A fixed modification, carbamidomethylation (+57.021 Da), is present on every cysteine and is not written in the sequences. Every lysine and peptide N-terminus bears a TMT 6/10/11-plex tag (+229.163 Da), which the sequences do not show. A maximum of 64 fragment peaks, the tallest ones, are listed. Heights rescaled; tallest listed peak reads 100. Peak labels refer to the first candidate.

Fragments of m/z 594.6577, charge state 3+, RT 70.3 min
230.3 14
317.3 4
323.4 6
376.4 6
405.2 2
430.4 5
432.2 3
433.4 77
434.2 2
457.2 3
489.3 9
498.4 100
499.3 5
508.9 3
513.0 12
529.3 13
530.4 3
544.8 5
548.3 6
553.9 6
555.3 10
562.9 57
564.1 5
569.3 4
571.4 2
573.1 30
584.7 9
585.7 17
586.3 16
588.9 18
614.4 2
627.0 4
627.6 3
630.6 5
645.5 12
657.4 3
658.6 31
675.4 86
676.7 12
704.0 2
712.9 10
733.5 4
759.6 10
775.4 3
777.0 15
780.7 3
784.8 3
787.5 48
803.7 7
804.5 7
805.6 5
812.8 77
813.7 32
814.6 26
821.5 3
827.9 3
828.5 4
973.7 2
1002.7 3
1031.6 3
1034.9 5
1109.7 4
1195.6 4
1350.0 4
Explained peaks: none
Ranking: no peptide assigned
Neutral mass: 1780.951 Da

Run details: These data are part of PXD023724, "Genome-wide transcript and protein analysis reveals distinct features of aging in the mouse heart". Sample species: Mus musculus. Cross-sectional aging study of hearts from genetically diverse Diversity Outbred mice at 6, 12 and 18 months of age, combining transcriptome and TMT proteome data to find age-related changes and genetic loci modulating them. Ten mice of mixed age and sex were labelled per TMT 10-plex batch, and each batch was fractionated. Sample conditions: strain: Diversity Outbred; material: heart; mixed in run: 10 mice of ages 6, 12 and 18 months, both sexes. enzyme=trypsin. Recorded with CID fragmentation (instrument: Orbitrap Fusion). Fragments were measured at unit resolution, so match them within 0.5 m/z.